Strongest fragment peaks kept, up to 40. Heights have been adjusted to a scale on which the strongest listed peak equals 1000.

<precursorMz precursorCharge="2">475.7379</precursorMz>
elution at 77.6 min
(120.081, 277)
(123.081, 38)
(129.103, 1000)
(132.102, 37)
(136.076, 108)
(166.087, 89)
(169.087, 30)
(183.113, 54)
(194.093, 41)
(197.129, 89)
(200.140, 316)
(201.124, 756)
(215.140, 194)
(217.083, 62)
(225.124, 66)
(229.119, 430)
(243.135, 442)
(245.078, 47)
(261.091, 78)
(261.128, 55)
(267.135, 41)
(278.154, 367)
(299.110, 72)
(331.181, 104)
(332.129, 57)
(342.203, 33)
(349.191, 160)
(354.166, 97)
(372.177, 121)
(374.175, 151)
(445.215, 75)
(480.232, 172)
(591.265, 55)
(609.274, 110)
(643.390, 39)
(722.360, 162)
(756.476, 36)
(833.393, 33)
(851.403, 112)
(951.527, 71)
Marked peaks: 278.154 is y(2), 349.191 is y(3), 480.232 is y(4), 609.274 is y(5), 722.360 is y(6), 851.403 is y(7), 229.119 is b(2), 342.203 is b(3), 261.128 is y(2)-17, 331.181 is y(3)-18, 591.265 is y(5)-18, 833.393 is y(7)-18, 201.124 is a(2), 332.129 is internal-EMA, 354.166 is internal-ELE-18, 372.177 is internal-ELE, 374.175 is internal-LEM, 445.215 is internal-LEMA
Call: VELEMAKM
Reliability: 99%
Mods: none; Elemental formula: C40H71N9O13S2; Monoisotopic mass: 949.4613 Da; Mass error: -0.0 ppm; Matched intensity: 49%; From protein: Tropomodulin-3 (TMOD3, Q9NYL9); Taxon: Homo sapiens; Order taken from the database: K7-M8

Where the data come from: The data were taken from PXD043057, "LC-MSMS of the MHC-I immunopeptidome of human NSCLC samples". organism=Homo sapiens. Sample conditions: material: lung tumor tissue; clinical group: non-small cell lung carcinoma; extract: MHC class I immunoprecipitation (W6/32), eluted peptides. A protease was not used on the sample before the peptides were measured. Recorded on orbitrap.